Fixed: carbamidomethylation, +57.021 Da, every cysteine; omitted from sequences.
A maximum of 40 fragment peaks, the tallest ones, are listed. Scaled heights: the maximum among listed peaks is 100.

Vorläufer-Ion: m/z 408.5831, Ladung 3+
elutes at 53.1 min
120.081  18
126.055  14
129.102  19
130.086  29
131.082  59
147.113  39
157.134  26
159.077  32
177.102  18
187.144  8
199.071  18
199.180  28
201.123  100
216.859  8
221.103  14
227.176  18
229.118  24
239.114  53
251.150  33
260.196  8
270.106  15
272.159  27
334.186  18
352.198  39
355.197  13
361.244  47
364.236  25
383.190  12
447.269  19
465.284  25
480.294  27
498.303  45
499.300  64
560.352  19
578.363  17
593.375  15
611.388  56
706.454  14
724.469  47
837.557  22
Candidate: VESALLLHTLK, 0.99
Matched intensity: 76%
Bonds covered: 8 of 10
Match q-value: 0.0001
Protein match: Amine oxidase (Aoc1l3, Q6WIZ7)
Location: 151-161
Organism: Mus musculus
Precursor neutral mass: 1222.727 Da
Order not shown by the fragments: V1-E2, S3-A4
Peak identities: {"y1 +K": 147.113, "y2 +L": 260.196, "y3 +T": 361.244, "y4 +H": 498.303, "y5 +L": 611.388, "y6 +L": 724.469, "y7 +L": 837.557, "b2 +VE": 229.118, "y1-18": 129.102, "y1-17": 130.086, "y4-18": 480.294, "y5-18": 593.375, "y6-18": 706.454, "a2": 201.123, "SA-28 internal": 131.082, "SA internal": 159.077, "LL-28 internal": 199.180, "HT-18 internal": 221.103, "LL internal": 227.176, "HT internal": 239.114, "LH internal": 251.150, "SAL internal": 272.159, "LHT-18 internal": 334.186, "LHT internal": 352.198, "LLH internal": 364.236, "LLHT internal": 465.284}

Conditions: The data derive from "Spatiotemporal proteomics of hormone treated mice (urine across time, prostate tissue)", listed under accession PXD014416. The biological source of the sample is Mus musculus. Conditions of this sample: material: prostate; treatment: untreated; time: 8 weeks. Proteins were subjected to digestion with trypsin. Run on Q Exactive, fragmented with HCD.